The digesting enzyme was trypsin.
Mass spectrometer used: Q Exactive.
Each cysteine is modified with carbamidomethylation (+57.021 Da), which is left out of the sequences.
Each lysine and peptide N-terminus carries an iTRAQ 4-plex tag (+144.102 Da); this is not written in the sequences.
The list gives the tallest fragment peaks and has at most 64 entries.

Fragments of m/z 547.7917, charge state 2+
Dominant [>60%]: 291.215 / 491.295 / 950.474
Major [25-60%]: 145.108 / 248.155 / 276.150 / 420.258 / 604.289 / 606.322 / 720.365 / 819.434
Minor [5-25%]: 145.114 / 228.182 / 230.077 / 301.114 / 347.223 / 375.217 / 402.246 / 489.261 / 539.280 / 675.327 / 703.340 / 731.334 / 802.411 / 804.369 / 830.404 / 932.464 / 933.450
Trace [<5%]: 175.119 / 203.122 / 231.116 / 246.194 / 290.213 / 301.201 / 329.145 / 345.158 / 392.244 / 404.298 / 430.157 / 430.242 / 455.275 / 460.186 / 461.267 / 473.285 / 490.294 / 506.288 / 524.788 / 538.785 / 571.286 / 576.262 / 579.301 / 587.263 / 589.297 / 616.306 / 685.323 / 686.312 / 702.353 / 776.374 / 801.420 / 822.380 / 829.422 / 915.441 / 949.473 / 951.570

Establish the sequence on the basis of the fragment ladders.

The 2+ precursor at m/z 547.7917 corresponds to a neutral mass of 1093.569 Da.

y fragments, read from the C-terminus, starting with one water and one proton (19.018):
y1 291.215: +272.197 = K(+144.10)
y2 420.258: +129.043 = E
y3 491.295: +71.037 = A
y4 606.322: +115.027 = D
y5 720.365: +114.043 = N
y6 819.434: +99.069 = V
From the last y ion to the whole peptide (MH+): 275.14 = M with the terminal +144.10

In the b series, reading runs from the N-terminus and begins at a proton (1.007):
b1 276.150: +275.143 = M with the terminal +144.10
b2 375.217: +99.067 = V
b3 489.261: +114.044 = N
b4 604.289: +115.028 = D
b5 675.327: +71.038 = A
b6 804.369: +129.042 = E
Last b ion to whole peptide (MH+, less water): 272.20 = K(+144.10)

The matching sequence is MVNDAEK, which has a calculated mass of 1093.568 Da.

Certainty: 99%
Labelled peaks: [(291.215, "y1"), (420.258, "y2"), (491.295, "y3"), (606.322, "y4"), (720.365, "y5"), (819.434, "y6"), (276.150, "b1"), (375.217, "b2"), (489.261, "b3"), (604.289, "b4"), (675.327, "b5"), (804.369, "b6"), (402.246, "y2-H2O"), (473.285, "y3-H2O"), (589.297, "y4-NH3"), (702.353, "y5-H2O"), (703.340, "y5-NH3"), (801.420, "y6-H2O"), (802.411, "y6-NH3"), (587.263, "b4-NH3"), (248.155, "a1"), (347.223, "a2"), (461.267, "a3"), (776.374, "a6"), (538.785, "precursor-H2O²⁺"), (539.280, "precursor-NH3²⁺"), (230.077, "int(ND)"), (301.114, "int(NDA)"), (329.145, "int(VND)"), (430.157, "int(NDAE)"), (145.108, "intact tag")]